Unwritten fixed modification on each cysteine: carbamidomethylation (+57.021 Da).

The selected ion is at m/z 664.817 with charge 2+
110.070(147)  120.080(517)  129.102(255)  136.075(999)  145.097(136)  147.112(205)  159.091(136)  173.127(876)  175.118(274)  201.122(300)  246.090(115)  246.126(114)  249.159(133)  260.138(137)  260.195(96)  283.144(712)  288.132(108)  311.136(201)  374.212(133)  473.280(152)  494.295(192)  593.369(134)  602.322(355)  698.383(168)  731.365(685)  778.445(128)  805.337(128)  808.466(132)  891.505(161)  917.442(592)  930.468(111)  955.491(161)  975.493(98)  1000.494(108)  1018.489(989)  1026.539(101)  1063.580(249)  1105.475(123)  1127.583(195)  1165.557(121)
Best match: YFTWEEVAQR (prob. 99%)
Elemental formula: C62H85N15O18
Calculated mass: 1327.6197 Da
Explained intensity: 57%
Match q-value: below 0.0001
Protein: Acyl-CoA (8-3)-desaturase (Fads1, Q920L1)
Residues: 21-30
Organism: Mus musculus
Annotation:
110.070(147)[?]  120.080(517)[imm F]  129.102(255)[?]  136.075(999)[imm Y]  145.097(136)[?]  147.112(205)[?]  159.091(136)[imm W]  173.127(876)[?]  175.118(274)[y1]  201.122(300)[?]  246.090(115)[?]  246.126(114)[?]  249.159(133)[?]  260.138(137)[internal TW-CO]  260.195(96)[?]  283.144(712)[a2]  288.132(108)[internal TW]  311.136(201)[b2]  374.212(133)[y3]  473.280(152)[y4]  494.295(192)[?]  593.369(134)[?]  602.322(355)[y5]  698.383(168)[?]  731.365(685)[y6]  778.445(128)[?]  805.337(128)[?]  808.466(132)[?]  891.505(161)[?]  917.442(592)[y7]  930.468(111)[?]  955.491(161)[?]  975.493(98)[?]  1000.494(108)[?]  1018.489(989)[y8]  1026.539(101)[?]  1063.580(249)[?]  1105.475(123)[?]  1127.583(195)[?]  1165.557(121)[y9]

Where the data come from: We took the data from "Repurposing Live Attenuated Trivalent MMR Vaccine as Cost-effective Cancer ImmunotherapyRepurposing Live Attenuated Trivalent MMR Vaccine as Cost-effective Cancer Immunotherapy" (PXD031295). Source organism: Mus musculus. FFPE tumors deparaffinized with xylene, lysed in SDS, reduced, alkylated, FASP trypsin digestion; nanoLC on CSH C18, 60 min gradient; Orbitrap Exploris 480 DDA, MS1 120,000, HCD MS/MS 15,000. Enzyme used for proteolysis: trypsin. The spectra were recorded on Orbitrap Exploris 480.